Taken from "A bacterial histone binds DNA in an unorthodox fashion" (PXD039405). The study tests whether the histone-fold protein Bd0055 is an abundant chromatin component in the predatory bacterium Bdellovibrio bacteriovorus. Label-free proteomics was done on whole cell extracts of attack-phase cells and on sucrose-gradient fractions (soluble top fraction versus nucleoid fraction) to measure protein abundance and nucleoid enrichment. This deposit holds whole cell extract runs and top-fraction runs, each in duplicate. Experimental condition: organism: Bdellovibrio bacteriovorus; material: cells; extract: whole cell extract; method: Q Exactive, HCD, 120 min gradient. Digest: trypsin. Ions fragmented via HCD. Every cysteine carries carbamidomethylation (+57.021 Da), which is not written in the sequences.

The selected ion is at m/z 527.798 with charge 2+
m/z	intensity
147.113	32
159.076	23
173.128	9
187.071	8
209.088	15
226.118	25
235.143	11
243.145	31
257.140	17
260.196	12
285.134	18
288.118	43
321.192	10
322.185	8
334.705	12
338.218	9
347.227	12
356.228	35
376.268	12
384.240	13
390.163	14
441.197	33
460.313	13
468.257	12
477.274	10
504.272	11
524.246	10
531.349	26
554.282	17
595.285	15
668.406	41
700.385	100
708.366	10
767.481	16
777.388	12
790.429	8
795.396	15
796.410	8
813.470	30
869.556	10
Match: TGEVHALSIK
Chance of being right: 99%
Modified residues: none
Elemental formula: C46H79N13O15
Calculated monoisotopic mass: 1053.5819 Da
Share of listed intensity explained: 43%
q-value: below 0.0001
Order not fixed by the main ion series: none
Assignments: {"147.113": "y1", "159.076": "b2", "187.071": "int GE", "260.196": "y2", "288.118": "b3", "322.185": "int HAL", "334.705": "y6++", "347.227": "y3", "384.240": "y7++", "460.313": "y4", "477.274": "y9++", "524.246": "b5", "531.349": "y5", "595.285": "b6", "668.406": "y6", "708.366": "b7", "767.481": "y7", "777.388": "b8-H2O", "795.396": "b8"}